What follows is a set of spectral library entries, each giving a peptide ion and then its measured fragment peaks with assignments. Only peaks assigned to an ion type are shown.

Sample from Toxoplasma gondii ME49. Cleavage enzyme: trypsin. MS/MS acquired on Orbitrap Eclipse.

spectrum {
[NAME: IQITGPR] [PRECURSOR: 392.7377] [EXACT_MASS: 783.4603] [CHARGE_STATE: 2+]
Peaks
74.060 <4> T immonium
84.044 <6> Q-NH3 immonium
86.096 <100> L/I immonium
101.071 <3> Q immonium
112.086 <2> R-NH3 immonium
127.086 <2> internal GP-CO
155.081 <2> internal GP
158.092 <3> y(1)-NH3
159.076 <1> internal TG
175.119 <13> y(1)
187.144 <2> internal IT-CO
197.128 <5> internal IT-H2O
214.155 <5> a(2)
215.139 <3> internal IT
215.624 <2> y(4)++
224.139 <1> b(2)-H2O
225.123 <9> b(2)-NH3
242.150 <17> b(2)
255.145 <11> y(2)-NH3
272.171 <5> y(2)
312.167 <14> y(3)-NH3
327.191 <8> y(6)-H2O++
329.193 <9> y(3)
412.232 <1> y(4)-H2O
413.216 <7> y(4)-NH3
430.241 <30> y(4)
525.315 <3> y(5)-H2O
526.299 <3> y(5)-NH3
543.325 <67> y(5)
653.372 <3> y(6)-H2O
654.358 <19> y(6)-NH3
671.383 <26> y(6)
}
Estimated confidence: 99%

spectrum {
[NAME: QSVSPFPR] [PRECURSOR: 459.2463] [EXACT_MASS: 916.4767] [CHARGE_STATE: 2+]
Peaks
84.044 <15> Q-NH3 immonium
101.070 <15> a(1)
112.086 <2> R-NH3 immonium
120.080 <8> F immonium
157.096 <4> internal SP-CO
158.092 <2> y(1)-NH3
159.112 <7> internal SV-CO
175.118 <12> y(1)
185.091 <2> internal SP
187.107 <7> internal SV
188.102 <7> a(2)
198.086 <23> b(2)-H2O
199.071 <4> b(2)-NH3
216.098 <8> b(2)
217.133 <6> internal PF-CO
245.128 <4> internal PF
255.145 <21> y(2)-NH3
258.650 <30> y(4)++
272.171 <22> y(2)
297.155 <9> b(3)-H2O
298.140 <5> b(3)-NH3
302.166 <8> y(5)++
315.166 <3> b(3)
384.189 <6> b(4)-H2O
385.172 <8> b(4)-NH3
402.209 <2> y(3)-NH3
419.240 <17> y(3)
450.241 <84> prec-H2O++
499.267 <6> y(4)-NH3
516.294 <100> y(4)
585.314 <5> y(5)-H2O
586.295 <3> y(5)-NH3
603.326 <83> y(5)
628.312 <4> b(6)-H2O
684.383 <3> y(6)-H2O
702.395 <50> y(6)
771.415 <4> y(7)-H2O
789.427 <23> y(7)
}
Estimated confidence: 99%